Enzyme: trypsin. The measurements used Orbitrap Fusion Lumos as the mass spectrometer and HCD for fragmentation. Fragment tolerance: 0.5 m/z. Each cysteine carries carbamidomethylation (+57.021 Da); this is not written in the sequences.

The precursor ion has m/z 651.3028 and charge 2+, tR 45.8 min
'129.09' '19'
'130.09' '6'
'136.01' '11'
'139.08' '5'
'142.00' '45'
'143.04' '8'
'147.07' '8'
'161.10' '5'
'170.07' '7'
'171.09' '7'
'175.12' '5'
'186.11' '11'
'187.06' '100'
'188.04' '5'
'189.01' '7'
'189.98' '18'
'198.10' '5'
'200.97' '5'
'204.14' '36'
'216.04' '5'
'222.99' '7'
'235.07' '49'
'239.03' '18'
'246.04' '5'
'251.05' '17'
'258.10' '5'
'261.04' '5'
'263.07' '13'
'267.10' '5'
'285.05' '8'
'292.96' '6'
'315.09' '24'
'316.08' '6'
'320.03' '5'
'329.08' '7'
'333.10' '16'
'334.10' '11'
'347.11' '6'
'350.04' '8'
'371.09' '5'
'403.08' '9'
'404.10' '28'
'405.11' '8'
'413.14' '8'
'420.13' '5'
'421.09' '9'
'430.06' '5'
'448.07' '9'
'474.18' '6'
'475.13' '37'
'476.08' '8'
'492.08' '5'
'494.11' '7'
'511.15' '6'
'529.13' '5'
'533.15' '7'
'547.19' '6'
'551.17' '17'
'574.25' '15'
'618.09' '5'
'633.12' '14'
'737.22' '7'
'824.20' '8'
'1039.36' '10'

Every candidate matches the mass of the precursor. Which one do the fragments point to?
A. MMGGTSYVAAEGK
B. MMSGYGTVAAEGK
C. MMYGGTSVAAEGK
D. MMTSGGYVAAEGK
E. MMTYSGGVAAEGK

A

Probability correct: 0.99
What each peak is: 129.09 y1-H2O, 136.01 Imm-Y, 147.07 y1, 186.11 y2-H2O, 187.06 y2-NH3, 204.14 y2, 235.07 a2, 263.07 b2, 315.09 y3-H2O, 320.03 b3, 333.10 y3, 404.10 y4, 405.11 y4 iso1, 475.13 y5, 476.08 y5 iso1, 547.19 b6-H2O, 574.25 y6, 737.22 y7, 824.20 y8, 1039.36 y11